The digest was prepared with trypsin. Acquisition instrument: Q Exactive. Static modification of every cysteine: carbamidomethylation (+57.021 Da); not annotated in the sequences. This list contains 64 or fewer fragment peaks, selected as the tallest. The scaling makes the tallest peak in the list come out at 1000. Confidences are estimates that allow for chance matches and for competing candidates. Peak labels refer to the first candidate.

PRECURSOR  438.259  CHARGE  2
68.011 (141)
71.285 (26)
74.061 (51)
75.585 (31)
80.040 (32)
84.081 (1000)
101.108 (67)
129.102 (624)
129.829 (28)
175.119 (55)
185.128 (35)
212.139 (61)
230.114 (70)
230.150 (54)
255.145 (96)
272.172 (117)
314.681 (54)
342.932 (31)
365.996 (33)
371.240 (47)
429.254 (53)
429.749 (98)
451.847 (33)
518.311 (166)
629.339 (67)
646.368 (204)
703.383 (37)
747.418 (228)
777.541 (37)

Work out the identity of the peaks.
- 175.119: y1+ +R
- 272.172: y2+ +P
- 371.240: y3+ +V
- 518.311: y4+ +F
- 646.368: y5+ +Q
- 747.418: y6+ +T
- 230.150: b2+ +KT
- 255.145: y2-NH3+
- 629.339: y5-NH3+
- 212.139: b2-H2O+
- 101.108: a1+
- 429.254: prec-H2O++
- 429.749: prec-NH3++
- 74.061: immonium T
- 84.081: immonium K-NH3

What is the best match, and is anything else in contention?
KTQFVPR
Estimated confidence: 99%

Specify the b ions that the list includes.
b2.

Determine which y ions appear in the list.
y1, y2, y3, y4, y5 and y6.

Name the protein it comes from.
Uncharacterized protein (C3747_255g30, A0A2V2VJJ4, Trypanosoma cruzi), residues 1125 to 1131 (not unique: other genes encoding it, 3).